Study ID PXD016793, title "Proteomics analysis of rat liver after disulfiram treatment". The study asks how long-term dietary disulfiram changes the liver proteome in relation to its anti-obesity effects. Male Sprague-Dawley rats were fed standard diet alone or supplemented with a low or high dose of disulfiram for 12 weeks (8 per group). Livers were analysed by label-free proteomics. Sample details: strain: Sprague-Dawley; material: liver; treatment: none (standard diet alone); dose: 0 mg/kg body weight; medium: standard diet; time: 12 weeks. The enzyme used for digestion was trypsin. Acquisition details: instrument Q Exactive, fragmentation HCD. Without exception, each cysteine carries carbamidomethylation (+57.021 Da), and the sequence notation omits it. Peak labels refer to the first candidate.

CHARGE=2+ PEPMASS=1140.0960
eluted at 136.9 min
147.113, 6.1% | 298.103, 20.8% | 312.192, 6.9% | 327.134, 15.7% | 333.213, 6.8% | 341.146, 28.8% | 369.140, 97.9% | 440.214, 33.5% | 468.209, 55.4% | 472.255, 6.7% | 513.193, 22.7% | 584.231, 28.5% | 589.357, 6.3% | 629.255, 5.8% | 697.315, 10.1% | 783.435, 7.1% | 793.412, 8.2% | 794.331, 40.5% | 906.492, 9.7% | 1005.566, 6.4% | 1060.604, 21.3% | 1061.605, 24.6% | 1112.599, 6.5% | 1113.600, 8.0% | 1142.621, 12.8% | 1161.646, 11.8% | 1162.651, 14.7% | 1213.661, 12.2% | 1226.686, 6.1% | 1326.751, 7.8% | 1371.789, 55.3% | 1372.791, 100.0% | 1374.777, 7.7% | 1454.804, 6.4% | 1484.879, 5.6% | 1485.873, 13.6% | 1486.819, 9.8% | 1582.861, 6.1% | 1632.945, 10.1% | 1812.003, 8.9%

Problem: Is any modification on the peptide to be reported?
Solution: Yes, it carries cyclisation to pyroglutamate on the N-terminus.

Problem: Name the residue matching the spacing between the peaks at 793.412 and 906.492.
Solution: Peak-to-peak difference 113.080; matches leucine or isoleucine (L/I), residue mass 113.084.

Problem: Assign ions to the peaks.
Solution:
147.113  y1
333.213  y3
513.193  b5
584.231  b6
697.315  b7
793.412  y7
906.492  y8
1005.566  y9
1142.621  y10
1213.661  y11
1326.751  y12
1454.804  y13
1582.861  y14

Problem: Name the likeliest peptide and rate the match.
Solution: (pyro)-QSAQDALQQLAHVLSLMESVK
Confidence: fairly high, 90%

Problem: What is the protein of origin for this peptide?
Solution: Perilipin (Plin3, A0A8I6A147), residues 273 to 293.